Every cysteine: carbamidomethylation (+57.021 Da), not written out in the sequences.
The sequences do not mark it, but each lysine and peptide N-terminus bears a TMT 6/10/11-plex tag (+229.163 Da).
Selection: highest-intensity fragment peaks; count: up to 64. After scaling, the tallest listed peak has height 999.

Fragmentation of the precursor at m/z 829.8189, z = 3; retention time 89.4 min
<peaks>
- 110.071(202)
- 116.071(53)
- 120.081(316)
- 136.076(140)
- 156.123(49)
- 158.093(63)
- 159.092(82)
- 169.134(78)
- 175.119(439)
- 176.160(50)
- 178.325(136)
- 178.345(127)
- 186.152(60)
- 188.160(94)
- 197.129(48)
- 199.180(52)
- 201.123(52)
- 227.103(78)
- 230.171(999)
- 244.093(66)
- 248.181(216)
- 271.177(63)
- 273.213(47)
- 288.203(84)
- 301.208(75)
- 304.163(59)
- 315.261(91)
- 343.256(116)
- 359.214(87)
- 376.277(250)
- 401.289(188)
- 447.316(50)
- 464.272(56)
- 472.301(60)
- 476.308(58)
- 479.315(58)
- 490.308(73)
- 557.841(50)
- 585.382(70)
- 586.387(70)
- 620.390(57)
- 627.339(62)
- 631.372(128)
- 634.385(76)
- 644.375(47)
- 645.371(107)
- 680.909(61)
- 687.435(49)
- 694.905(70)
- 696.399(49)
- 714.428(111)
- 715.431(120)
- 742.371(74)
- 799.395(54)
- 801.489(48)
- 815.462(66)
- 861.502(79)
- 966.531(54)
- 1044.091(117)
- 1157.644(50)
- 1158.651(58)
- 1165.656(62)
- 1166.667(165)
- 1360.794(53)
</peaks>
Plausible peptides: {"LKQEYFVVAATLQDIIR with a sodium ion in place of a proton (+21.982 Da); the site is not settled": "strong"}
Neutral mass: 2486.435 Da
Marked peaks:
175.119  y(1)
288.203  y(2)
401.289  y(3)
644.375  y(5)
343.256  b(1)
490.308  b(4)^2+
645.371  b(6)^2+
694.905  b(7)^2+
1044.091  b(14)^2+
158.093  y(1)-17
271.177  y(2)-17
627.339  y(5)-17
315.261  a(1)
120.081  imm F
136.076  imm Y
230.171  tag ion

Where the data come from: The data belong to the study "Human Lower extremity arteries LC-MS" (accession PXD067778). The sample was taken from Homo sapiens. The study screens proteins in lower extremity arteries from patients with type 2 diabetes and from non-diabetic controls to find therapeutic targets for diabetic vascular complications. Three diabetic and three control artery samples, obtained at amputation, were labelled with a 6-plex TMT and measured together in repeated injections. Sample details: material: lower extremity artery. Proteolysis was carried out with trypsin. Mass spectrometer: TripleTOF 5600. Fragmentation method: HCD.